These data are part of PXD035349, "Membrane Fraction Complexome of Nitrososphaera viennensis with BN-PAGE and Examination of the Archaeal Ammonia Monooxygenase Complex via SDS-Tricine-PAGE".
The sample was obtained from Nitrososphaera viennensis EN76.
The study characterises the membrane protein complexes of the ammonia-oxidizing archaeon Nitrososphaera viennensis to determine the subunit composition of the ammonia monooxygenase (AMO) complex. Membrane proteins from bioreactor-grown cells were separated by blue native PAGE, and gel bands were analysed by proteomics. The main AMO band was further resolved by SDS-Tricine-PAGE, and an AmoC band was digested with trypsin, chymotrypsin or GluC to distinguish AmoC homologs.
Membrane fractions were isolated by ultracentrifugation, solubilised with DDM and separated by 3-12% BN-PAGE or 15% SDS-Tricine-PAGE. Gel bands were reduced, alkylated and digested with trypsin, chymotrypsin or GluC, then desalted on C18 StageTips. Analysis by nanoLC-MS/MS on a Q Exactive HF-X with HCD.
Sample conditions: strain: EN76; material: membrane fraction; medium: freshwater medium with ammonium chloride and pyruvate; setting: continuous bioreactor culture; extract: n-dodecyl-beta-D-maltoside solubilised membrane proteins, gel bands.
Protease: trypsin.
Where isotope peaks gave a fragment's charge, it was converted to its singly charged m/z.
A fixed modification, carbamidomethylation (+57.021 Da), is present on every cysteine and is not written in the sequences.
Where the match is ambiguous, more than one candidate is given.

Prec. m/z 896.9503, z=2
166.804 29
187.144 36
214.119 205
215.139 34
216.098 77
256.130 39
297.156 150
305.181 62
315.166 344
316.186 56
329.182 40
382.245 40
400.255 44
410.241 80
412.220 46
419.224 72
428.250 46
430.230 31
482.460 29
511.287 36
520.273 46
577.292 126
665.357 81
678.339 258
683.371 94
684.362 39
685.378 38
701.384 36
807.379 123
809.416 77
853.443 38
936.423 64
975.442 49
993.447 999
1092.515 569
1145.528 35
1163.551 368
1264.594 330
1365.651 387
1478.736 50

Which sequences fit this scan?
VNTLTTAVGEETGTNTGK (very strong)

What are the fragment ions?
* 187.144 = int TL-28
* 214.119 = b_2
* 215.139 = int TL
* 216.098 = int NT
* 297.156 = b_3-18
* 305.181 = y_3
* 315.166 = b_3
* 316.186 = int TLT
* 329.182 = int NTL
* 400.255 = a_4
* 410.241 = b_4-18
* 419.224 = y_4
* 428.250 = b_4
* 430.230 = int NTLT
* 511.287 = b_5-18
* 520.273 = y_5
* 577.292 = y_6
* 678.339 = y_7
* 683.371 = b_7-18
* 684.362 = b_7-17
* 701.384 = b_7
* 807.379 = y_8
* 936.423 = y_9
* 975.442 = y_10-18
* 993.447 = y_10
* 1092.515 = y_11
* 1163.551 = y_12
* 1264.594 = y_13
* 1365.651 = y_14
* 1478.736 = y_15

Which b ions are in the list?
b2, b3, b4 and b7.

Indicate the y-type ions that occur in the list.
y3, y4, y5, y6, y7, y8, y9, y10, y11, y12, y13, y14 and y15.

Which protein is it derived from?
Uncharacterized protein (NVIE_016740, A0A060HS03), residues 884 to 901.

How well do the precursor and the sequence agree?
Calculated m/z 896.9498 implies an error of +0.6 ppm.